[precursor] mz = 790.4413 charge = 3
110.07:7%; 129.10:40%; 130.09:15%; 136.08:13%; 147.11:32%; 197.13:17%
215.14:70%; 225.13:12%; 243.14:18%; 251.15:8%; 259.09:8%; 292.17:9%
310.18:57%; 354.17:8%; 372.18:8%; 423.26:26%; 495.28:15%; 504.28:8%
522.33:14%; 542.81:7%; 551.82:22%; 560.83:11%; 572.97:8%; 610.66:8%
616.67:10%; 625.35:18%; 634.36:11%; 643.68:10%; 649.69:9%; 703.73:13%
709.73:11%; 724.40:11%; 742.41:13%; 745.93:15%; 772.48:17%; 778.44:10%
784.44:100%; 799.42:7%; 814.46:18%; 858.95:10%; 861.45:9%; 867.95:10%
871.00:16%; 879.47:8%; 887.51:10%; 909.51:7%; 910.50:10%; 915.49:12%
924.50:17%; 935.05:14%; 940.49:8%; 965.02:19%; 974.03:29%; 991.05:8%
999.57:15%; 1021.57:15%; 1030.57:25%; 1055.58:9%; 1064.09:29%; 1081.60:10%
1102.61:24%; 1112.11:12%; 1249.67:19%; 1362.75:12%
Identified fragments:
| m/z | ion |
|---|---|
| 110.07 | imm H |
| 129.10 | y1-H2O |
| 130.09 | y1-NH3 |
| 136.08 | imm Y |
| 147.11 | y1 |
| 215.14 | a2 |
| 225.13 | b2-H2O |
| 243.14 | b2 |
| 251.15 | int(LH) |
| 259.09 | int(EE) |
| 292.17 | y2-H2O |
| 310.18 | y2 |
| 354.17 | b3-H2O |
| 372.18 | b3 |
| 423.26 | y3 |
| 495.28 | b8-H2O^2 |
| 504.28 | b8^2 |
| 522.33 | y4 |
| 551.82 | b9-H2O^2 |
| 560.83 | b9^2 |
| 634.36 | b10^2 |
| 709.73 | y17^3 |
| 724.40 | b6-H2O |
| 742.41 | b6 |
| 745.93 | y12^2 |
| 772.48 | y6 |
| 784.44 | parent-H2O^3 |
| 799.42 | b13^2 |
| 814.46 | y13^2 |
| 858.95 | b14-H2O^2 |
| 861.45 | b7-H2O |
| 867.95 | b14^2 |
| 871.00 | y14^2 |
| 879.47 | b7 |
| 887.51 | y7 |
| 915.49 | b15-H2O^2 |
| 924.50 | b15^2 |
| 935.05 | y15^2 |
| 965.02 | b16-H2O^2 |
| 974.03 | b16^2 |
| 991.05 | y16-NH3^2 |
| 999.57 | y16^2 |
| 1021.57 | b17-H2O^2 |
| 1030.57 | b17^2 |
| 1055.58 | y17-NH3^2 |
| 1064.09 | y17^2 |
| 1102.61 | y9 |
| 1112.11 | b18^2 |
| 1249.67 | y10 |
| 1362.75 | y11 |
Best match: EIEEKLHKLFSQDHLVIYK [very high, 99%]
Modified residues: none; Formula: C110H173N27O31; Precursor mass error: +9.7 ppm; Intensity explained: 86%; Source protein: ADP-ribose pyrophosphatase, mitochondrial (NUDT9, Q9BW91); Location: 248-266; Protein's organism: Homo sapiens; Observed mass: 2368.302 Da

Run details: The sample under study is from Homo sapiens. Digestion protease: trypsin. The spectra were recorded with HCD fragmentation.